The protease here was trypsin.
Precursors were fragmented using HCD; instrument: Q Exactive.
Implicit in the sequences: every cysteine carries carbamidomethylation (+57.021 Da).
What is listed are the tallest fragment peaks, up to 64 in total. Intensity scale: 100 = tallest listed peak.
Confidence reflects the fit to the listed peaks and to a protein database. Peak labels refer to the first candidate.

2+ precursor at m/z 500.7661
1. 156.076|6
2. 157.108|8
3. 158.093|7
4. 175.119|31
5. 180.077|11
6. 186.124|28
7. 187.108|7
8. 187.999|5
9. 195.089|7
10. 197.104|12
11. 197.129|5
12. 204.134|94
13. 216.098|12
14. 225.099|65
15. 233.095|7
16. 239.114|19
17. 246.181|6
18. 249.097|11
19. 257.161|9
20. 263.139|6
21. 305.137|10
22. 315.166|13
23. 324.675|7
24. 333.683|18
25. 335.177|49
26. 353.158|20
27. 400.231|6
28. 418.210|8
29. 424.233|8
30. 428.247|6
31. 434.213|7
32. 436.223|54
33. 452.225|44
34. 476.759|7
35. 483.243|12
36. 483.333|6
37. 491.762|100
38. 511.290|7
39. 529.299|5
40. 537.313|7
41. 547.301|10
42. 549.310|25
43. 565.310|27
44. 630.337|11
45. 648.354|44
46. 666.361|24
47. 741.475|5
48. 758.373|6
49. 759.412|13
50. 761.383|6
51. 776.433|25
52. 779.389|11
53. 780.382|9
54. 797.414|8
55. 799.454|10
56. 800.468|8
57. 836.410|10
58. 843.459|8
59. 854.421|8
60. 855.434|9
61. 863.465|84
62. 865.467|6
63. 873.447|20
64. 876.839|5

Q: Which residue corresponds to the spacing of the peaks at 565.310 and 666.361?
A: The two peaks differ by 101.051; this matches threonine (T), residue mass 101.048.

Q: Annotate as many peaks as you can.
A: 186.12 [y2-H2O], 187.11 [y2-NH3], 197.10 [a2], 204.13 [y2], 216.10 [internal SQ], 225.10 [b2], 233.10 [internal TM], 315.17 [internal SQV], 324.68 [b6-H2O++], 333.68 [b6++], 335.18 [y3], 353.16 [b3], 418.21 [y4-H2O], 424.23 [a4], 428.25 [internal SQVI], 434.21 [b4-H2O], 436.22 [y4], 452.23 [b4], 491.76 [parent-H2O++], 537.31 [a5], 547.30 [b5-H2O], 549.31 [y5], 565.31 [b5], 648.35 [b6-H2O], 666.36 [b6], 759.41 [y7-NH3], 776.43 [y7], 779.39 [b7-H2O], 836.41 [b8-H2O], 854.42 [b8], 863.47 [y8]

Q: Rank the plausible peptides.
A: HSQVITMGK, high

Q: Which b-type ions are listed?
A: b2, b3, b4, b5, b6 and b8.

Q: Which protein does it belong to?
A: Ferredoxin oxidoreductase gamma subunit (forG1, O67256), residues 81 to 89.

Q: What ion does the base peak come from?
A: What appears at m/z 491.762 is parent-H2O++, namely the whole peptide after loss of water.